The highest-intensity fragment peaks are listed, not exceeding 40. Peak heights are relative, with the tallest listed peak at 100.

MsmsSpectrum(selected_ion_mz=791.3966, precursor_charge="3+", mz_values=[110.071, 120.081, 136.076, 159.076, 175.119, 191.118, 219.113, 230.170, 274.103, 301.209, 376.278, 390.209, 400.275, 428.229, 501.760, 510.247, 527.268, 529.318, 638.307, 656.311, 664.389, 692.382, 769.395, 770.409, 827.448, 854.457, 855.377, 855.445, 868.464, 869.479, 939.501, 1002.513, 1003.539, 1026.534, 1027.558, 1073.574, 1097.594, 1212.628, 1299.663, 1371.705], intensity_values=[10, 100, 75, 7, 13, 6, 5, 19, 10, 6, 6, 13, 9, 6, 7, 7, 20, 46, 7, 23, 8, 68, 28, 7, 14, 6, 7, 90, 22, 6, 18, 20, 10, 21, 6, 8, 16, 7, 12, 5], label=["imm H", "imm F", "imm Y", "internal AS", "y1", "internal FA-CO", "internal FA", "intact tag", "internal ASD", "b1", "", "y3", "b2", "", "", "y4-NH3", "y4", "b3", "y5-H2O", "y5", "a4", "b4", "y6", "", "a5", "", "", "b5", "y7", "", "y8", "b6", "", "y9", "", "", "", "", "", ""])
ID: (tmt)-AVEYYFASDASAVIEHTNR (0.99)
Modifications: a TMT 6/10/11-plex tag on the N-terminus
Elemental formula: C103[13C]4H159N26[15N]O34
Precursor mass error: +1.4 ppm
Protein: Glutamine--fructose-6-phosphate aminotransferase [isomerizing] 1 (Gfpt1, P82808)
Residues: 254-272
Neutral mass: 2371.168 Da
Residues the ladder does not order: A7-A10, T17-N18

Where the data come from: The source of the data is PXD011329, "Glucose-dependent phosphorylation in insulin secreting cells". The specimen is from Rattus norvegicus. Sample conditions: strain: INS-1E; material: cell lysate; medium: Krebs-Ringer bicarbonate HEPES buffer; multiplexed conditions: high glucose 16.7 mM and low glucose 2.5 mM at 5, 30 and 60 min. Protein digestion was performed with trypsin. MS/MS acquired on LTQ Orbitrap Elite.